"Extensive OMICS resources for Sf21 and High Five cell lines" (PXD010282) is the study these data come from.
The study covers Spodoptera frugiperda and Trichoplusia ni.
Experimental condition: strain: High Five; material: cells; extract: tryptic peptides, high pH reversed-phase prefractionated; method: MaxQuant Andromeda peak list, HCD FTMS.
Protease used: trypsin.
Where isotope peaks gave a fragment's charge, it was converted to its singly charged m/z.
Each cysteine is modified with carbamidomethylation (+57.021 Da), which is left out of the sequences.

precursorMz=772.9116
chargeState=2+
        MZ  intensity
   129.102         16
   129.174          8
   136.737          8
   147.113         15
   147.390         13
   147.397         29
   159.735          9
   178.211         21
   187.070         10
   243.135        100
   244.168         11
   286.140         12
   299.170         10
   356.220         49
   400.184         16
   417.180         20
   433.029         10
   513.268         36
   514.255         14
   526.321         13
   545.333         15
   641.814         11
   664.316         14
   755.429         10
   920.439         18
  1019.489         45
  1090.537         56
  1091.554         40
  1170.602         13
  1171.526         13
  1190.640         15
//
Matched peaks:
y1 147.113
y6 664.316
y8 920.439
y9 1019.489
y10 1090.537
b2 243.135
b3 356.220
b5 526.321
b11 1170.602
y1-H2O 129.102
int(AVQ) 299.170
Rank 1: LELVAVQQSSDVEK 99%
Chemical formula: C66H113N17O25; Precursor error: -0.5 ppm; Share of listed intensity explained: 52%; Source protein: CAP-Gly domain-containing linker protein 1-like isoform X1 (LOC113491690, A0A7E5V8H7); Location: 1585-1598